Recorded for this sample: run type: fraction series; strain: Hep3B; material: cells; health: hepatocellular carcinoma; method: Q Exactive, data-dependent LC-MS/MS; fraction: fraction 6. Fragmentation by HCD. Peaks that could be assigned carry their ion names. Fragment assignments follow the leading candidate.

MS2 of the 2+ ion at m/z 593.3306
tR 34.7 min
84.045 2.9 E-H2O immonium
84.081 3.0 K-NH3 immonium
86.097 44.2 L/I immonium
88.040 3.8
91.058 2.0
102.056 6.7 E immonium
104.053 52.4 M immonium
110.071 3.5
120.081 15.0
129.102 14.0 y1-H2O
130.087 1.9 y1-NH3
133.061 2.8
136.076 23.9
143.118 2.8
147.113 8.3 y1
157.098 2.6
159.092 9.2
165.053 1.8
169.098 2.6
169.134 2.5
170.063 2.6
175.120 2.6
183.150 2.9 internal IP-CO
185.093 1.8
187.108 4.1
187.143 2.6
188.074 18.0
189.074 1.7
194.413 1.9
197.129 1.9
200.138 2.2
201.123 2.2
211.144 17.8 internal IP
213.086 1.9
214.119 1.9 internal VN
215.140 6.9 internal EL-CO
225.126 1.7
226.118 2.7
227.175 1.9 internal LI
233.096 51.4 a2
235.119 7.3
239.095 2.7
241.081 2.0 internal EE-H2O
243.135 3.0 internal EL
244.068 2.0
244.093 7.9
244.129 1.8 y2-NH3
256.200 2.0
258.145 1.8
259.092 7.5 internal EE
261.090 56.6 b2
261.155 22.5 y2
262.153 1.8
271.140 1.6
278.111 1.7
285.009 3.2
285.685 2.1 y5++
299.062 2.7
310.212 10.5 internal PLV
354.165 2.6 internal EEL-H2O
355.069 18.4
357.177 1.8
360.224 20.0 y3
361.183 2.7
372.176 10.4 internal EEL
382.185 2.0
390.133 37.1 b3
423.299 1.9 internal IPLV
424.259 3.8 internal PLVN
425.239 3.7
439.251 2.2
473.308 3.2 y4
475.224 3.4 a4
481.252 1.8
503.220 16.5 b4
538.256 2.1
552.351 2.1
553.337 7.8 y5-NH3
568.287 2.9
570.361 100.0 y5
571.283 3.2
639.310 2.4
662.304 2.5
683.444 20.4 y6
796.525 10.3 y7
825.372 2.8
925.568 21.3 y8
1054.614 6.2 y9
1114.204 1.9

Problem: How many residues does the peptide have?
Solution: 10 amino acid residues.

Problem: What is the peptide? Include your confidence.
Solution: MEELIPLVNK [0.99]

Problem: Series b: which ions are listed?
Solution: b2, b3 and b4.